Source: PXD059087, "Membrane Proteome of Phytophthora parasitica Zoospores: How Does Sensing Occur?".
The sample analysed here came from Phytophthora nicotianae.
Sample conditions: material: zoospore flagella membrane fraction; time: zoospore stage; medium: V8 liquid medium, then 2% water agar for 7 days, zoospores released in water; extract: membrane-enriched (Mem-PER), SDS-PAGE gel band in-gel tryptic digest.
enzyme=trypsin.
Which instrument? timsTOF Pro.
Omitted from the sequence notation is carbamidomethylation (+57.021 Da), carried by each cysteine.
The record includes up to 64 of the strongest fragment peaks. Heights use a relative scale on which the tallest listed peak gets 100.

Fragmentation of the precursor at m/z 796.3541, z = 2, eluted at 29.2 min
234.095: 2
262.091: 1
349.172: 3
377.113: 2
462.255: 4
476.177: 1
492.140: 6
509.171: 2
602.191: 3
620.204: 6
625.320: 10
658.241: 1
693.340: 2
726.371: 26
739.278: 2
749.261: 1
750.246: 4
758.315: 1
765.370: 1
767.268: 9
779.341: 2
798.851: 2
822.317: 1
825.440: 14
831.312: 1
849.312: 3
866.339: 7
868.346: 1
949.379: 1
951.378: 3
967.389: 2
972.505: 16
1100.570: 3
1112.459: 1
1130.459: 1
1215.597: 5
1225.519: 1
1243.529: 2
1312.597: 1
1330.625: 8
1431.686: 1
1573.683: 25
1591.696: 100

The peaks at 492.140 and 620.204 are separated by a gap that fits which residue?
Gap 128.064: glutamine (Q), residue mass 128.059.

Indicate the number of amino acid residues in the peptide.
Residues: 13.

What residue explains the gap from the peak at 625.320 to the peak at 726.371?
It works out to 101.051, which fits threonine (T) (residue mass 101.048).

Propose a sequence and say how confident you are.
CTDDQFVTYLDSK - 0.99

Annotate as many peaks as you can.
| m/z | ion |
|---|---|
| 234.095 | a2 |
| 262.091 | b2 |
| 349.172 | y3 |
| 377.113 | b3 |
| 462.255 | y4 |
| 492.140 | b4 |
| 602.191 | b5-H2O |
| 620.204 | b5 |
| 625.320 | y5 |
| 726.371 | y6 |
| 739.278 | a6 |
| 749.261 | b6-H2O |
| 750.246 | b6-NH3 |
| 767.268 | b6 |
| 825.440 | y7 |
| 849.312 | b7-NH3 |
| 866.339 | b7 |
| 949.379 | b8-H2O |
| 967.389 | b8 |
| 972.505 | y8 |
| 1100.570 | y9 |
| 1112.459 | b9-H2O |
| 1130.459 | b9 |
| 1215.597 | y10 |
| 1225.519 | b10-H2O |
| 1243.529 | b10 |
| 1312.597 | y11-H2O |
| 1330.625 | y11 |
| 1431.686 | y12 |
| 1591.696 | parent |

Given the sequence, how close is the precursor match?
Calculated m/z: 796.3509; error: +4.1 ppm.

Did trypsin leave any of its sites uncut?
None were missed.

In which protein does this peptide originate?
Uncharacterized protein (L914_05312, W2JF38), residues 277 to 289; the same sequence is also encoded elsewhere (other genes: 2).